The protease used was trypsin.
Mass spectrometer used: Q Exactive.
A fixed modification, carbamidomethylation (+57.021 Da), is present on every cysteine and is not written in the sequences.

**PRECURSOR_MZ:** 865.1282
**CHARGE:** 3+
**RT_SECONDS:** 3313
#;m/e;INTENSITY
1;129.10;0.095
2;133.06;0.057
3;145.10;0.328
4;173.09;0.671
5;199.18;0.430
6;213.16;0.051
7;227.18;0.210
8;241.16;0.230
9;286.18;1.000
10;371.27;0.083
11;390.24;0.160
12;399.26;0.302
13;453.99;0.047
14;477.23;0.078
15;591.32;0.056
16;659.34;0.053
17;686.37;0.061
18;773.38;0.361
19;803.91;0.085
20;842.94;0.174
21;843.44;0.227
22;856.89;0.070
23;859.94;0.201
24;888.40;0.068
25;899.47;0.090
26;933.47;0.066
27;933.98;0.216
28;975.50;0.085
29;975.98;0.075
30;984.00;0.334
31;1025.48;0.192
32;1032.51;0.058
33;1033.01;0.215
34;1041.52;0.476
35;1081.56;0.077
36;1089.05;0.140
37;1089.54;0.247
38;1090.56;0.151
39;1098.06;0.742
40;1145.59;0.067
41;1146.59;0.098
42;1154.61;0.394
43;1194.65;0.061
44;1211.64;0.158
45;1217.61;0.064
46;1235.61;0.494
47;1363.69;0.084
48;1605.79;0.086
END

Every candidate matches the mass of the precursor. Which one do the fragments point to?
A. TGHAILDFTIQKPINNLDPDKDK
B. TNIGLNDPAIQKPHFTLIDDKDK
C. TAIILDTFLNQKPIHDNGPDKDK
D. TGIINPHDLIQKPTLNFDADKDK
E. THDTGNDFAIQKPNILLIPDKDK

C, that is, TAIILDTFLNQKPIHDNGPDKDK.

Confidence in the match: 0.99
Peak identities: y1-H2O (129.10), a2 (145.10), b2 (173.09), int II-CO (199.18), int II (227.18), b3 (286.18), a4 (371.27), y3 (390.24), b4 (399.26), int LDTF (477.23), y6 (659.34), y7 (773.38), y15 2+ (859.94), y8 (888.40), y16 2+ (933.47), y17-NH3 2+ (975.50), y17 2+ (984.00), y18-H2O 2+ (1032.51), y18-NH3 2+ (1033.01), y18 2+ (1041.52), y19-H2O 2+ (1089.05), y19-NH3 2+ (1089.54), y19 2+ (1098.06), y20-H2O 2+ (1145.59), y20 2+ (1154.61), y11-H2O (1217.61), y11 (1235.61), y12 (1363.69), y14 (1605.79)